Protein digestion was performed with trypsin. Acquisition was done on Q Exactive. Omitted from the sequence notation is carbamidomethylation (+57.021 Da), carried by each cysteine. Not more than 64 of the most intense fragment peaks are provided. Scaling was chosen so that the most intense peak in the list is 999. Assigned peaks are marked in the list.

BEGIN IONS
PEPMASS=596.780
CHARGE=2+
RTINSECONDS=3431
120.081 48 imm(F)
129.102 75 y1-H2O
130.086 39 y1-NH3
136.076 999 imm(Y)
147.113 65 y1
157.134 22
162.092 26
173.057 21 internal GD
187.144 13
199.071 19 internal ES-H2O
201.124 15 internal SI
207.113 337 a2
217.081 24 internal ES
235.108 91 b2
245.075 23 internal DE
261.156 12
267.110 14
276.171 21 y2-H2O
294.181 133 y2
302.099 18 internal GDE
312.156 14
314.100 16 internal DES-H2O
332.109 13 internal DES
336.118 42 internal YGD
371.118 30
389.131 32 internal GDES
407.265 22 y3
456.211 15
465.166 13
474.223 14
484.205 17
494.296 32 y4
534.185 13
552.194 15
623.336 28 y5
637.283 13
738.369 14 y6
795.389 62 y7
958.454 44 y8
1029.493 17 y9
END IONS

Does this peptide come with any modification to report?
No, none.

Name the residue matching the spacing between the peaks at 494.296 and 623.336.
The spacing of 129.040 matches glutamate (E), whose residue mass is 129.043.

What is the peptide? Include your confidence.
#1 YAYGDESIFK | 99%

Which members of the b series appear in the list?
b2.